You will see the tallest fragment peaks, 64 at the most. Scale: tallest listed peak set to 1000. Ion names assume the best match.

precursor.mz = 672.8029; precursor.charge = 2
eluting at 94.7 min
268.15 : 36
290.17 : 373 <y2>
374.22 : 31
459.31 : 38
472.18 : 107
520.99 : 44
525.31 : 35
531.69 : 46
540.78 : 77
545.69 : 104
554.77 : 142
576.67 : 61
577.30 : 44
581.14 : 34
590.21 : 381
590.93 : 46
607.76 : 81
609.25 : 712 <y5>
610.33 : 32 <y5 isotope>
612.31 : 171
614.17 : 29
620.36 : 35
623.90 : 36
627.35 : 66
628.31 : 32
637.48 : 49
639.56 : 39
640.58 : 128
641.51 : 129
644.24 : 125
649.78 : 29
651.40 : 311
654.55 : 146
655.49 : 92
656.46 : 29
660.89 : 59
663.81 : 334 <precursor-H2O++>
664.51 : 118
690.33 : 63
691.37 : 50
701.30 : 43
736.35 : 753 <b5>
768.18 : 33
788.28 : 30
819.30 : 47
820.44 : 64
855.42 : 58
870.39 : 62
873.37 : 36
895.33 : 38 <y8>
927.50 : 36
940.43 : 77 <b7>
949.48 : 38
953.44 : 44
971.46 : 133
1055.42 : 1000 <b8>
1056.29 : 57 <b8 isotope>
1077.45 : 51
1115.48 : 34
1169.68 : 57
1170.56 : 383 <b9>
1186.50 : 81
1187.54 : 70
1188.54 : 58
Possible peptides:
#1 (+229.16)-GYGNDGFDDR, 0.95
Modified residues: a TMT 6/10/11-plex tag on the N-terminus
Chemical formula: C54[13C]4H82N15[15N]O21
Mass error: -2.4 ppm
Explained intensity: 48%
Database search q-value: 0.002
Order not fixed by the main ion series: G1-Y2, G3-D5, G6-F7

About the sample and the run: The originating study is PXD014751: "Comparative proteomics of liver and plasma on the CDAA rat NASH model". The sample was obtained from Rattus norvegicus. Sample details: strain: Han Wistar (RjHan:WI); time: 12 weeks on diet; diet: CDAA and CSAA animals mixed in one TMT plex. Proteolysis: trypsin. Measured on Orbitrap Fusion Lumos (CID). Fragment masses are of low resolution, good to about 0.5 m/z.